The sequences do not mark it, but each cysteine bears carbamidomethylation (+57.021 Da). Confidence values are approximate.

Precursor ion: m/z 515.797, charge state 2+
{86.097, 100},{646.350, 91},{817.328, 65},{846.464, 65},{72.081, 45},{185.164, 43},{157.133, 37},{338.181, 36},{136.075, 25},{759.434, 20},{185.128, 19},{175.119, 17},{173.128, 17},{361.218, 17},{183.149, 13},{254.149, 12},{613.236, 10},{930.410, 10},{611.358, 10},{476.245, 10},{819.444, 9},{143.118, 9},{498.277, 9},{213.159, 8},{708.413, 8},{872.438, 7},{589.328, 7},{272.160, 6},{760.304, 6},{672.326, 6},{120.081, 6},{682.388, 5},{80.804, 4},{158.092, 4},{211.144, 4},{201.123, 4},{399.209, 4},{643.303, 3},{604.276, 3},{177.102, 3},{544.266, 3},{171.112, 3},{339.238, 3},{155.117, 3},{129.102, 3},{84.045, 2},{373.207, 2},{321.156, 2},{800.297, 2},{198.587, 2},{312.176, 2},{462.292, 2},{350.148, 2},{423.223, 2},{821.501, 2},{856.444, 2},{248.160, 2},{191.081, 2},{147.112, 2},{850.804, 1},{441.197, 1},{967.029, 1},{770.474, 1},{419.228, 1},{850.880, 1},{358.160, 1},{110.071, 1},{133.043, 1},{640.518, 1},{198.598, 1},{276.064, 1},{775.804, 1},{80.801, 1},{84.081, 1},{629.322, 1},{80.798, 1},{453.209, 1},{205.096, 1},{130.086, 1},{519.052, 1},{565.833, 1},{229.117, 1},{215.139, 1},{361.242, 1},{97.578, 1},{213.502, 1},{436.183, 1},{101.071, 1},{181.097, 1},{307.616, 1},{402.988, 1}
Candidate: ALSIGIDSVR
Confidence in the match: very high
Theoretical neutral mass: 1029.5819 Da; Share of listed intensity explained: 56%; Bond coverage: 7 of 9; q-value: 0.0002; Residues the ladder does not order: A1-L2, S8-V9
Labelled peaks: 175.119 is y1+ | 361.218 is y3+ | 476.245 is y4+ | 589.328 is y5+ | 646.350 is y6+ | 759.434 is y7+ | 846.464 is y8+ | 185.128 is b2+ | 272.160 is b3+ | 158.092 is y1-NH3+ | 629.322 is y6-NH3+ | 254.149 is b3-H2O+ | 157.133 is a2+ | 143.118 is int. IG-CO | 171.112 is int. IG | 173.128 is int. LS-CO | 201.123 is int. LS | 229.117 is int. ID | 72.081 is imm. V | 86.097 is imm. L/I
Probable co-eluting peptide: VLGFCDYR (2+, m/z 515.24): 213.159 is b2+ | 338.181 is y2+ | 453.209 is y3+ | 613.236 is y4+ | 760.304 is y5+ | 817.328 is y6+ | 930.410 is y7+

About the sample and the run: Source species: Schistosoma mansoni. Recorded for this sample: material: esophageal fragment of adult worm; time: adult, 45 days after mouse infection. For digestion, trypsin was used. The measurements were made on Q Exactive HF.